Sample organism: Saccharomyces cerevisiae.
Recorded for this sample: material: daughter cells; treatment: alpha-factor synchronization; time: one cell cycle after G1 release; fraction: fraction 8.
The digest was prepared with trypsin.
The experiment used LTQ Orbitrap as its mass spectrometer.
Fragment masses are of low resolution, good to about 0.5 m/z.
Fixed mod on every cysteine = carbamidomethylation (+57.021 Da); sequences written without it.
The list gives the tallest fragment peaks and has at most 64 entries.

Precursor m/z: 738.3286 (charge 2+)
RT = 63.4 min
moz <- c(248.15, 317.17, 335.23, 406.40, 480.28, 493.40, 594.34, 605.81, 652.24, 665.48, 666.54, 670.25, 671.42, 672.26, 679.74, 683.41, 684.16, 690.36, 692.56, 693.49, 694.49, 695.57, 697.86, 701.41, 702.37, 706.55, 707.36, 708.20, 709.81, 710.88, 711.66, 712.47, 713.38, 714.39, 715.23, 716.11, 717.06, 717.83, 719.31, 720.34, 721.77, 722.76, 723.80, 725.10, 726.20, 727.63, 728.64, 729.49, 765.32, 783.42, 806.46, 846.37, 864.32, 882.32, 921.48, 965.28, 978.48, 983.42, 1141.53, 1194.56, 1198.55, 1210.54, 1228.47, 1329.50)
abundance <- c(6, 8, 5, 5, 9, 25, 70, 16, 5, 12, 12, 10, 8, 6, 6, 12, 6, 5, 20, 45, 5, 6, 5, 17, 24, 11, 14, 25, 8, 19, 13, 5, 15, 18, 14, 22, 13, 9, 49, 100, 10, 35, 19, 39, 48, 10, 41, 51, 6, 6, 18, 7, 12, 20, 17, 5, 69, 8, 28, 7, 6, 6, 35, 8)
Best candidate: CSSYGDLVTSQMK
Match confidence: 0.99
Elemental formula: C60H98N16O23S2
Calculated mass: 1474.6432 Da
Error: -0.4 ppm
Cleavages seen: 11 of 12
Taxon: Saccharomyces cerevisiae
Precursor neutral mass: 1474.643 Da
Peak identities: 248.15: b2 | 317.17: b3-H2O | 335.23: b3 | 406.40: y3 | 480.28: b4-H2O | 493.40: y4 | 594.34: y5 | 605.81: y11-H2O 2+ | 652.24: b6-H2O | 670.25: b6 | 693.49: y6 | 694.49: y6 isotope | 729.49: prec-H2O 2+ | 765.32: b7-H2O | 783.42: b7 | 806.46: y7 | 864.32: b8-H2O | 882.32: b8 | 921.48: y8 | 965.28: b9-H2O | 978.48: y9 | 983.42: b9 | 1141.53: y10 | 1198.55: b11 | 1210.54: y11-H2O | 1228.47: y11 | 1329.50: b12